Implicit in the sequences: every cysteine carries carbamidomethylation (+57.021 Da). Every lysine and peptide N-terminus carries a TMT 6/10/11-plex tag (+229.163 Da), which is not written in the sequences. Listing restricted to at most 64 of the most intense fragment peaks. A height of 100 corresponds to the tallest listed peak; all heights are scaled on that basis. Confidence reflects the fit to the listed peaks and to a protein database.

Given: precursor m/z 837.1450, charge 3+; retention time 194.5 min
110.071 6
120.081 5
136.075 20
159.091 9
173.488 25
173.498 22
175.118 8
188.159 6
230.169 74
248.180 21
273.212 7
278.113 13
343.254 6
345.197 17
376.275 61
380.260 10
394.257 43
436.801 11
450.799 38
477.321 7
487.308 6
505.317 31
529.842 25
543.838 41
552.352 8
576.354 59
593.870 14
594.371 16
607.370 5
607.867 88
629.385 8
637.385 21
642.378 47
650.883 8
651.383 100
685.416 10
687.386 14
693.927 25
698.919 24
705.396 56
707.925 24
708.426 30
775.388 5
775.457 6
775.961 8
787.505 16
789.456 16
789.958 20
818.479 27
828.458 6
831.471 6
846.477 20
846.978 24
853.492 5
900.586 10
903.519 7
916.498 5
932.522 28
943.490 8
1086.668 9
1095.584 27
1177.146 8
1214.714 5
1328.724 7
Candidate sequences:
* AKELWQSIYNLEAEK | 0.99
Modified residues: only the fixed ones
Chemical formula: C107[13C]12H188N23[15N]3O32
Calculated mass: 2508.4197 Da
Precursor mass error: -2.6 ppm
Intensity explained: 73%
Protein's organism: Sus scrofa
Precursor neutral mass: 2508.413 Da
Peak labels: 136.075 (Y immonium) | 159.091 (W immonium) | 230.169 (tag ion) | 273.212 (a1) | 278.113 (int(YN)) | 376.275 (y1) | 394.257 (b3 2+) | 450.799 (b4 2+) | 487.308 (y2-H2O) | 505.317 (y2) | 543.838 (b5 2+) | 576.354 (y3) | 607.867 (b6 2+) | 642.378 (b7-H2O 2+) | 651.383 (b7 2+) | 687.386 (y4-H2O) | 698.919 (b8-H2O 2+) | 705.396 (y4) | 707.925 (b8 2+) | 708.426 (b8 2+ iso1) | 787.505 (b3) | 789.456 (b9 2+) | 789.958 (b9 2+ iso1) | 818.479 (y5) | 831.471 (p-NH3 3+) | 846.477 (b10 2+) | 846.978 (b10 2+ iso1) | 900.586 (b4) | 932.522 (y6) | 1086.668 (b5) | 1095.584 (y7)

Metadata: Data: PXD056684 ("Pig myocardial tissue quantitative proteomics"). The sample was obtained from Sus scrofa domesticus. Recorded for this sample: strain: Large White; material: myocardial tissue. Digestion protease: trypsin. Instrument: Orbitrap Fusion; fragmentation: HCD.